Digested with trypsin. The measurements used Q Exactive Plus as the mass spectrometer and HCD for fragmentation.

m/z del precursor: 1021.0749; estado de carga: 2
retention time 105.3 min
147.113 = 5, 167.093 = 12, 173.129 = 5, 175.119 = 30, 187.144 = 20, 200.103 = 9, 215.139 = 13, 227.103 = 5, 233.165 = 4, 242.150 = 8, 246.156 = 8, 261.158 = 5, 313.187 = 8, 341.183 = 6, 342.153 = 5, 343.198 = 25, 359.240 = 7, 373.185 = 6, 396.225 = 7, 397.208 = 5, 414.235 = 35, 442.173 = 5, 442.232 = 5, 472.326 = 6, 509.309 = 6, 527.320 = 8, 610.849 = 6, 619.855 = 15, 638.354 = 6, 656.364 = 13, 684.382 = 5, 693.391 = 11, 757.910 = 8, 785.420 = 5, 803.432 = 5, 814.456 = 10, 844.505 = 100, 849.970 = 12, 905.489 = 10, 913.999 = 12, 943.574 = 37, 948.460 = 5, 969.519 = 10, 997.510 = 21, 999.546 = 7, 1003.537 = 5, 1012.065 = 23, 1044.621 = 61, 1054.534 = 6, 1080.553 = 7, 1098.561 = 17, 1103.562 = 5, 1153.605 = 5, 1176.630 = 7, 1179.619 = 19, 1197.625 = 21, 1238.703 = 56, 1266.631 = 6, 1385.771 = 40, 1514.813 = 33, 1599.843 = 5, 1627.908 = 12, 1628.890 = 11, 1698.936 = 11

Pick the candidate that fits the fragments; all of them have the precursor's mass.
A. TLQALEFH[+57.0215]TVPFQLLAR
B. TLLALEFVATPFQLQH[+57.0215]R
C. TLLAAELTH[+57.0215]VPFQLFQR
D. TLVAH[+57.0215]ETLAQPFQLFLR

Which one? A, TLQALEFH[+57.0215]TVPFQLLAR. Looking at matched b and y ions, we get 27 for A, 3 for B, 3 for C and 3 for D.

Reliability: 0.90
Matched peaks: 175.119 [y1], 187.144 [a2], 200.103 [QA internal], 215.139 [b2], 242.150 [LQ internal], 246.156 [y2], 313.187 [LQA internal], 343.198 [b3], 359.240 [y3], 373.185 [PFQ internal], 396.225 [b4-H2O], 397.208 [b4-NH3], 414.235 [b4], 442.232 [QALE internal], 472.326 [y4], 509.309 [b5-H2O], 527.320 [b5], 610.849 [y10-H2O^2], 619.855 [y10^2], 638.354 [b6-H2O], 656.364 [b6], 684.382 [y11-H2O^2], 693.391 [y11^2], 757.910 [y12^2], 803.432 [b7], 814.456 [y13^2], 844.505 [y7], 849.970 [y14^2], 905.489 [y15-NH3^2], 913.999 [y15^2], 943.574 [y8], 969.519 [a8], 997.510 [b8], 1012.065 [prec-H2O^2], 1044.621 [y9], 1080.553 [b9-H2O], 1098.561 [b9], 1179.619 [b10-H2O], 1197.625 [b10], 1238.703 [y10], 1385.771 [y11], 1514.813 [y12], 1627.908 [y13], 1698.936 [y14]